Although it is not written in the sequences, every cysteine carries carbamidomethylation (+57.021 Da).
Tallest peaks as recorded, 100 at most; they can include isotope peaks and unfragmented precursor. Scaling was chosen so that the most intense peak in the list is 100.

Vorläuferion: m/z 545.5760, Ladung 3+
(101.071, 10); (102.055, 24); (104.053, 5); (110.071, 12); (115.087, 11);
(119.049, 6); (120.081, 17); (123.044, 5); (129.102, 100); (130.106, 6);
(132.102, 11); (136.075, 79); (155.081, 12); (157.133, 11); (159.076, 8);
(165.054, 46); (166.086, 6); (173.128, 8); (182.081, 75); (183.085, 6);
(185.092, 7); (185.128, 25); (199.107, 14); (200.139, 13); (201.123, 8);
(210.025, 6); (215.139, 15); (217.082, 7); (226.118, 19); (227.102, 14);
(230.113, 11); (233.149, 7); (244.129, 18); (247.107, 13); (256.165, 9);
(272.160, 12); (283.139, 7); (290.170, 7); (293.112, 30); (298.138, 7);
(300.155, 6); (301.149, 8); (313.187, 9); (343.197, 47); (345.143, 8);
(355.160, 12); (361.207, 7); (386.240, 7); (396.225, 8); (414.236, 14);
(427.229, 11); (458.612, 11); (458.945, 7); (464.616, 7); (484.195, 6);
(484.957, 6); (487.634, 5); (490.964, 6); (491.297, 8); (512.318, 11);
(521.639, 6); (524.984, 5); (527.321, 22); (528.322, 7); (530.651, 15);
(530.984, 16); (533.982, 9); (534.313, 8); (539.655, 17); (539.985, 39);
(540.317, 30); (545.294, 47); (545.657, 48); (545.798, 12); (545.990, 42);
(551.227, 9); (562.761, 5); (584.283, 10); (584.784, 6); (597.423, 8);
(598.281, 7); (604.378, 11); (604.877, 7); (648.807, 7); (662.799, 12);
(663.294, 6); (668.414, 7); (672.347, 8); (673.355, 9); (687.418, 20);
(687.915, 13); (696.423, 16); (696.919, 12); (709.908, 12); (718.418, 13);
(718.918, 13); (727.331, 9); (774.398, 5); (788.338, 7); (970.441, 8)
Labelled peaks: 182.08: y1 +Y, 551.23: b4, 970.44: b8, 562.76: b10^2+ +PG, 598.28: b11^2+ +A, 662.80: b12^2+ +E, 293.11: y2-H2O, 226.12: internal-APG, 355.16: internal-PGAE, 102.06: Imm-E, 120.08: Imm-F, 136.08: Imm-Y, 183.09: y1 isotope
ID: KFCDYGKAPGAEEY [secure, 99%]
Molecular formula: C73H103N17O24S; Calculated mass: 1633.7083 Da; Precursor error: -1.3 ppm; Backbone bonds with an ion: 6 of 13; Organism: Homo sapiens; Peptide ends: one end was not made by the enzyme

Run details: Organism of origin: Homo sapiens. Experimental condition: material: prefrontal cortex, sarkosyl-insoluble filament extract; clinical group: FTLD-TDP type C; extract: sarkosyl-insoluble, chymotrypsin digest; fraction: 1. The peptides come from proteins digested with chymotrypsin. How were the spectra acquired? On Q Exactive Plus, using HCD.